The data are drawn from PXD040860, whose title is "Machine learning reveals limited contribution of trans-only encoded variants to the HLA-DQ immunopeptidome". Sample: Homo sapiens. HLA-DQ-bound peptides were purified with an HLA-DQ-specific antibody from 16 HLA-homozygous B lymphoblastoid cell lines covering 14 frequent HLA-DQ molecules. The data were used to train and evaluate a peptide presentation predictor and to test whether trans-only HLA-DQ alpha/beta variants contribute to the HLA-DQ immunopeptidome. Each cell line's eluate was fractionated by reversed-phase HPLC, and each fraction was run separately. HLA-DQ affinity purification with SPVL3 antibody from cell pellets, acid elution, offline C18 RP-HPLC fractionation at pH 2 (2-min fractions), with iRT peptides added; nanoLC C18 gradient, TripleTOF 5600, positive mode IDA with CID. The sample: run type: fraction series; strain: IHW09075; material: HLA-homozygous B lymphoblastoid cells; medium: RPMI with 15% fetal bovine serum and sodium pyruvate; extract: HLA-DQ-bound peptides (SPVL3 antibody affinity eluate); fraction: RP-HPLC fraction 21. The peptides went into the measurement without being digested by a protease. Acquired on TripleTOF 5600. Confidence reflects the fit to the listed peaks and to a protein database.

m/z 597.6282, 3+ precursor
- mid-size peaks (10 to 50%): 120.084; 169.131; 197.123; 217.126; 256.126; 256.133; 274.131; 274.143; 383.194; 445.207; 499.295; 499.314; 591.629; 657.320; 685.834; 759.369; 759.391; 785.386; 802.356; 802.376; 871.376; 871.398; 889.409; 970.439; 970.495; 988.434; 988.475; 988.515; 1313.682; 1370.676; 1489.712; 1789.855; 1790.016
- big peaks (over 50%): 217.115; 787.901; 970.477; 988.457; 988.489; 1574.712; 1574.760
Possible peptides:
* VNWQHHSVPVEGFGPT (0.90)
Chemical formula: C82H115N23O23
Theoretical neutral mass: 1789.8536 Da
Cleavages seen: 7 of 15
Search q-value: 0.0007
Stretches of unproven order: V1-H6, P9-E11, P15-T16
Marked peaks: 217.115: y2; 274.143: y3; 802.376: b6; 889.409: b7; 445.207: b7^2; 988.475: b8; 657.320: b11^2; 1370.676: b12; 685.834: b12^2; 759.369: b13^2; 1574.760: b14; 787.901: b14^2; 256.126: y3-H2O; 785.386: y8-H2O; 871.398: b7-H2O; 970.477: b8-H2O; 591.629: p-H2O^3; 383.194: internal PVEG